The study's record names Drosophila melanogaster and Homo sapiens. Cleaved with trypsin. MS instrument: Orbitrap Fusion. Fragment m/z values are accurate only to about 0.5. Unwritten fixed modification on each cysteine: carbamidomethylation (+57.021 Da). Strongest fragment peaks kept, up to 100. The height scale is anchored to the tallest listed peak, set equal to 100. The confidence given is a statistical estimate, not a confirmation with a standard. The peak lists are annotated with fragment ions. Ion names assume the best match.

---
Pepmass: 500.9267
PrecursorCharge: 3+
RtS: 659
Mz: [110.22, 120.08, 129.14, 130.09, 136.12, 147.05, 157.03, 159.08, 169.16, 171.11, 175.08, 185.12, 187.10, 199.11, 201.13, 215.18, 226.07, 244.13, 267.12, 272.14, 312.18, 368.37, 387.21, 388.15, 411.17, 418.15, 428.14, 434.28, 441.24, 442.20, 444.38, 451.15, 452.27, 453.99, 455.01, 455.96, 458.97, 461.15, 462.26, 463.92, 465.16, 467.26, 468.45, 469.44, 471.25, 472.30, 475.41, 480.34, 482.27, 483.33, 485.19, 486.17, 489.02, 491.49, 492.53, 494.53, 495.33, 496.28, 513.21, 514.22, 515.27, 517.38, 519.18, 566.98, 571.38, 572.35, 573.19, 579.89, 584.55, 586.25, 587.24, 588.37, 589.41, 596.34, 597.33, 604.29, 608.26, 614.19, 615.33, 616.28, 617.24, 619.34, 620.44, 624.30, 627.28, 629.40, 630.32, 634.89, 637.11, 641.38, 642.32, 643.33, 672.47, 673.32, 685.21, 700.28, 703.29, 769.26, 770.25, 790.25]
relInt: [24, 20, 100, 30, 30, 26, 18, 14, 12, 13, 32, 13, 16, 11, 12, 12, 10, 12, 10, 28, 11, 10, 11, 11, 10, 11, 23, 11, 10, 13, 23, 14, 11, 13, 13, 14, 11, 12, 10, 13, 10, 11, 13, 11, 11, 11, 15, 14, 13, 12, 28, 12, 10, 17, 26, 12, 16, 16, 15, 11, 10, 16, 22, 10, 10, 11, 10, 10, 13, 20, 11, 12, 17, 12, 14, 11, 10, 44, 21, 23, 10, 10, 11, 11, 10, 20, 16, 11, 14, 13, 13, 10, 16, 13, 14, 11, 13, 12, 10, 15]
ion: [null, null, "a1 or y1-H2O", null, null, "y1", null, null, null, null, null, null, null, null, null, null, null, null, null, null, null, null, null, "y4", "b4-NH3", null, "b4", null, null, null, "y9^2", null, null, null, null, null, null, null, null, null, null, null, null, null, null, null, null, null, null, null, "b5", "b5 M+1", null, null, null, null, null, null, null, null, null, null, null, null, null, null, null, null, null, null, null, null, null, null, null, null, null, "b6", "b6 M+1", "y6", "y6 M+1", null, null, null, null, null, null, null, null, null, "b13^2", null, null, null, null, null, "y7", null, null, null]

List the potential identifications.
RAAEGEPSSVEVAAK (0.99)

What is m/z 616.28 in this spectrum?
m/z 616.28: y6, the last 6 residues (VEVAAK), charge 1+.

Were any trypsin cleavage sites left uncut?
No cut occurred after R1, so the count is 1.

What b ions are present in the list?
b4, b5, b6 and b13.